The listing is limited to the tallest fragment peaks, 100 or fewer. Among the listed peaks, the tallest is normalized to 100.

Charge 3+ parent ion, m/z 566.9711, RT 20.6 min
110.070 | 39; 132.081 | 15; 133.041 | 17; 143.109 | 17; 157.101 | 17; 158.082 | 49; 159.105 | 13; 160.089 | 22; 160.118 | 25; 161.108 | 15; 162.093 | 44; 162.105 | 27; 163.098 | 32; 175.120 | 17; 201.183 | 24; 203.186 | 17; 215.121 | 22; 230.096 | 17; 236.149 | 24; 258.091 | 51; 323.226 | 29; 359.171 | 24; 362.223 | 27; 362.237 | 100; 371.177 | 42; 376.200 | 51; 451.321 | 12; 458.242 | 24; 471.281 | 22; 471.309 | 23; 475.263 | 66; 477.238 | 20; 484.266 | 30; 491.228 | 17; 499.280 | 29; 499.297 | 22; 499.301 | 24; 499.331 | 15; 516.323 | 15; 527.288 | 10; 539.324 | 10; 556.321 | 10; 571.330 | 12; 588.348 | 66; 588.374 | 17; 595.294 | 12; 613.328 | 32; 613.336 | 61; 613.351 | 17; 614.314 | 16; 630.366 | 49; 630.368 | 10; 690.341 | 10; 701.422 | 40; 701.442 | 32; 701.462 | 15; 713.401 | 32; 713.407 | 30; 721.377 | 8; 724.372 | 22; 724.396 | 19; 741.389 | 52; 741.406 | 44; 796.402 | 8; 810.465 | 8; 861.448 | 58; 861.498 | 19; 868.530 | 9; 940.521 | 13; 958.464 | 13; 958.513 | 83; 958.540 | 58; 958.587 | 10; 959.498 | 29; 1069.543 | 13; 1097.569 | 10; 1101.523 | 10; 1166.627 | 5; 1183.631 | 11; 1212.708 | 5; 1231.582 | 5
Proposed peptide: [+304.2054]-GHNQPC[+57.0215]LLVGSGR
Chance of being right: 99%
Formula: C64[13C]7H119N24[15N]O21S | Theoretical neutral mass: 1697.8938 Da | Bonds covered: 11 of 12 | Protein match: Dihydroorotase (CAD, A0ABI7X9Q7) | Protein positions: 275-287 | Taxon: Felis catus
Fragment matches: Imm-H 110.070; Imm-C(cam) 133.041; y3^2 160.089; y1 175.120; y4-NH3 359.171; b1 362.237; internal PC[+57.0215]L 371.177; y4 376.200; y5-NH3 458.242; y5 475.263; b6-NH3^2 491.228; b2 499.297; y6-NH3 571.330; y6 588.348; b3 613.336; y7 701.422; a4 713.401; b4-NH3 724.372; b4 741.389; y8 861.448; y9-H2O 940.521; y9 958.513; y10-NH3 1069.543

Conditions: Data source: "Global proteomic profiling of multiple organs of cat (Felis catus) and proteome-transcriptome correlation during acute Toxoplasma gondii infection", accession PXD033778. The sample under study is from Felis catus. Sample details: time: 7 days post-infection. The digest was prepared with trypsin. Acquisition was done on TripleTOF 5600.